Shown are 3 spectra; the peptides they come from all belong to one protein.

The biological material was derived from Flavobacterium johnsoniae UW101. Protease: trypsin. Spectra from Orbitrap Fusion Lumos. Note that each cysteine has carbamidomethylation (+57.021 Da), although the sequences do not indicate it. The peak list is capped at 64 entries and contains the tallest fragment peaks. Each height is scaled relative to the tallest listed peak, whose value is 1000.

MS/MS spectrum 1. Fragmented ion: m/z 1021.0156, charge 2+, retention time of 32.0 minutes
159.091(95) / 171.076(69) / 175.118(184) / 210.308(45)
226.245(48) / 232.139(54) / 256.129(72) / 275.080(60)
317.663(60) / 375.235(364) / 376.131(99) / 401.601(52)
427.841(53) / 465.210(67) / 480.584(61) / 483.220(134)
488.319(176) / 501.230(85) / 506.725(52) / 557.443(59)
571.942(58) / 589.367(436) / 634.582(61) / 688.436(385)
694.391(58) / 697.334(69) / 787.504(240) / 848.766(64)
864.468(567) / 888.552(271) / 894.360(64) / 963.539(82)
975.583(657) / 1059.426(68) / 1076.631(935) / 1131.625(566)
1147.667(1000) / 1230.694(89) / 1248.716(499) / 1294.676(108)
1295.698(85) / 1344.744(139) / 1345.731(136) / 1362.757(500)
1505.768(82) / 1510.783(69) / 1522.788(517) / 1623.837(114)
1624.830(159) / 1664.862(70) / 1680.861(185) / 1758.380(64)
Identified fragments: 175.12 -> y(1), 375.24 -> y(3), 488.32 -> y(4), 589.37 -> y(5), 688.44 -> y(6), 787.50 -> y(7), 888.55 -> y(8), 975.58 -> y(9), 1076.63 -> y(10), 1147.67 -> y(11), 1248.72 -> y(12), 1362.76 -> y(13), 1522.79 -> y(14), 1623.84 -> y(15), 1680.86 -> y(16), 894.36 -> b(9), 1230.69 -> y(12)-H2O, 1344.74 -> y(13)-H2O, 1345.73 -> y(13)-NH3, 1505.77 -> y(14)-NH3, 256.13 -> b(3)-H2O, 501.23 -> b(6)-H2O, 275.08 -> internal CN, 376.13 -> internal TCN, 1624.83 -> y(15) M+1
Top candidate: ATTSGTCNTATSTVVTITVR (near certain, 99%)

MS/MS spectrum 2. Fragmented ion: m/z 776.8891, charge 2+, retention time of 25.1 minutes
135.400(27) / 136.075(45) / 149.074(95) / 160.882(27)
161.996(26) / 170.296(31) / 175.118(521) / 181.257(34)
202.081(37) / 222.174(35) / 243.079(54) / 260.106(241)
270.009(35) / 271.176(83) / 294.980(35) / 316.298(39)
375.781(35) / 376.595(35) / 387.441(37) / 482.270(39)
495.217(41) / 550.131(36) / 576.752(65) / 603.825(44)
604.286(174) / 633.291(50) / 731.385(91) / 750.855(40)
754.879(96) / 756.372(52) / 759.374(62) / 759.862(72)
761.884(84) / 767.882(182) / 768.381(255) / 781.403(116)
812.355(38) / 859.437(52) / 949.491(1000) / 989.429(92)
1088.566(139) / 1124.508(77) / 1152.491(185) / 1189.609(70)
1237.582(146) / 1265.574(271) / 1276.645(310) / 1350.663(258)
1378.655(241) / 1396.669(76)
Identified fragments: 175.12 -> y(1), 781.40 -> y(6), 949.49 -> y(8), 603.83 -> y(10)^2, 260.11 -> b(2), 604.29 -> b(5), 989.43 -> b(9), 495.22 -> b(9)^2, 1152.49 -> b(10), 576.75 -> b(10)^2, 1265.57 -> b(11), 633.29 -> b(11)^2, 1378.66 -> b(12), 271.18 -> y(2)-NH3, 1088.57 -> y(9)-NH3, 1189.61 -> y(10)-NH3, 1276.65 -> y(11)-NH3, 243.08 -> b(2)-NH3, 1237.58 -> a(11), 1350.66 -> a(12), 767.88 -> precursor-H2O^2, 768.38 -> precursor-NH3^2, 136.08 -> Y immonium
Top candidate: MQSTRPAGCYLIR (near certain, 99%)

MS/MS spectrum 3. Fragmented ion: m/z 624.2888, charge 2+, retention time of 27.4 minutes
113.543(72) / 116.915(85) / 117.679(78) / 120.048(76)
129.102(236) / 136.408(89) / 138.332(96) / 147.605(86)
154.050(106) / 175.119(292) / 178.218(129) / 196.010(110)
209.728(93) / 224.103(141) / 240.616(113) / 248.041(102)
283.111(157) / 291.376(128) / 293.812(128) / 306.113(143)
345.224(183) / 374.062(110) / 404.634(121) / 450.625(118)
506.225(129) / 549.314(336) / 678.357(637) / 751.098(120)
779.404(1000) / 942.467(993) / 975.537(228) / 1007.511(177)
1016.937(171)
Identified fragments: 175.12 -> y(1), 345.22 -> y(3), 549.31 -> y(5), 678.36 -> y(6), 779.40 -> y(7), 942.47 -> y(8), 306.11 -> b(3), 506.23 -> b(5)-CH4SO
Top candidate: ASM[Oxidation]YTEGFAVR (near certain, 99%)

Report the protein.
RemA (remA, A5FLS4).

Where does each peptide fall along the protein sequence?
ASMYTEGFAVR (410-420), MQSTRPAGCYLIR (423-435), ATTSGTCNTATSTVVTITVR (679-698).

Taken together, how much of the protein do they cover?
Coverage 3% (44/1436 residues).